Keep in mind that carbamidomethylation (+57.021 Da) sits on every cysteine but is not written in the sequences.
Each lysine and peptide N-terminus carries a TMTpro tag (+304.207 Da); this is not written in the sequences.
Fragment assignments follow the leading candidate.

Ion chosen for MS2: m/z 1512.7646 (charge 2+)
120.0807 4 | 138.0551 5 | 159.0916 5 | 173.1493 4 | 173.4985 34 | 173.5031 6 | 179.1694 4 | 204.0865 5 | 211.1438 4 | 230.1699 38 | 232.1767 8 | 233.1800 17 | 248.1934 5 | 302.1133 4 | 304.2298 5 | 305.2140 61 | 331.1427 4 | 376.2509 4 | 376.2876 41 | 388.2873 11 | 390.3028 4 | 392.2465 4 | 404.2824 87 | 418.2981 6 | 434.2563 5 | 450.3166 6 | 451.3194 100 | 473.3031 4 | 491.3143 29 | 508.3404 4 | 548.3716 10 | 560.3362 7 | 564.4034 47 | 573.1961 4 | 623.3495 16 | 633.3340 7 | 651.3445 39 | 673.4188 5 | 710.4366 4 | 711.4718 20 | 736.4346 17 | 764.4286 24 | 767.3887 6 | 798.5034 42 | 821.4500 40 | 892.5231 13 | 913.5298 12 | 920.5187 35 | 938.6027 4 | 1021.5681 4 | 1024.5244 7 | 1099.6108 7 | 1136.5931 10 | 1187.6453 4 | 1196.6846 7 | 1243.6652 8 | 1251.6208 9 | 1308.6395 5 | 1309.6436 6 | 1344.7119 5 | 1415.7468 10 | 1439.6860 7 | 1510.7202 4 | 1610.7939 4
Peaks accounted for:
451.32  y1 +K
564.40  y2 +L
711.47  y3 +F
798.50  y4 +S
913.53  y5 +D
1099.61  y6 +W
1243.67  y8 +GS
1344.71  y9 +T
1415.75  y10 +A
404.28  b1 +V
491.31  b2 +S
651.34  b3 +C
764.43  b4 +L
821.45  b5 +G
920.52  b6 +V
1021.57  b7 +T
1136.59  b8 +D
1251.62  b9 +D
1308.64  b10 +G
1439.69  b11 +M
1510.72  b12 +A
473.30  b2-18
633.33  b3-18
376.29  a1
623.35  a3
736.43  a4
892.52  a6
302.11  WD internal
331.14  CLG internal
120.08  Imm-F
159.09  Imm-W
305.21  intact tag
1309.64  b10 isotope
Possible sequences: {"VSCLGVTDDGMAVATGSWDSFLK": "very high, 99%"}
Modifications: only the fixed ones
Monoisotopic mass: 3023.5229 Da
Backbone bonds with an ion: 21 of 22
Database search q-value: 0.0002
Observed mass: 3023.515 Da
Residues the ladder does not order: G16-S17

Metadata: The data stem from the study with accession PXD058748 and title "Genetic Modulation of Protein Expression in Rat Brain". Species of origin: Rattus norvegicus. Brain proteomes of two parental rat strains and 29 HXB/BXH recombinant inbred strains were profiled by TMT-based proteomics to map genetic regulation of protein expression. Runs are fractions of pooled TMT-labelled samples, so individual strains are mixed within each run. Conditions of this sample: material: whole brain. Protein cleavage by trypsin. Tandem mass spectra were obtained on Orbitrap Fusion by means of HCD fragmentation.